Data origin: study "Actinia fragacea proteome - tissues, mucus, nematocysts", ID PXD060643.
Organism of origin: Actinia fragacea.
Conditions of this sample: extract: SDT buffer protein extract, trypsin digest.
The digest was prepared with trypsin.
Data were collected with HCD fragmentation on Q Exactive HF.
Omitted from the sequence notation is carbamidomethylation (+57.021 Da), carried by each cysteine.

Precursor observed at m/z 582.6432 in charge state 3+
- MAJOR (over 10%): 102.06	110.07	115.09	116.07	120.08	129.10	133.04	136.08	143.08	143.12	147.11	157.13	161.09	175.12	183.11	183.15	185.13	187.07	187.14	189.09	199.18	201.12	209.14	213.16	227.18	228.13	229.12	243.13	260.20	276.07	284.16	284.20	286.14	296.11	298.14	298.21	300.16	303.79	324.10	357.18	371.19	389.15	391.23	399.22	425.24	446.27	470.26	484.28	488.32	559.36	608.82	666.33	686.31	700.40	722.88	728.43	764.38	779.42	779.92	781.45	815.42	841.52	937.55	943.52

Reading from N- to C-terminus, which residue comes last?
That is arginine (R).

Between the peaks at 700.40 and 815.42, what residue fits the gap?
Difference 115.02, in line with aspartate (D) (residue mass 115.03).

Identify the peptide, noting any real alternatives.
#1 STILDCLKDPDISIR (very high, 99%)

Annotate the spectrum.
175.12 y1, 488.32 y4, 700.40 y6, 815.42 y7, 943.52 y8, 608.82 y10(2+), 666.33 y11(2+), 722.88 y12(2+), 779.42 y13(2+), 189.09 b2, 284.16 b3-18, 161.09 a2, 389.15 int. LDC, 133.04 imm(C(cam)), 779.92 y13(2+) 13C

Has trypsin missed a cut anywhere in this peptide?
Missed cleavage count: 1; located after K8.

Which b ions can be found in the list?
b2.

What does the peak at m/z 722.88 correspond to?
The peak at m/z 722.88 is y12(2+): the last 12 residues (LDCLKDPDISIR), charge 2+.

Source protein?
AP-1 complex subunit gamma (LOC116289305, A0A6P8HHK9, Actinia tenebrosa), residues 348 to 362.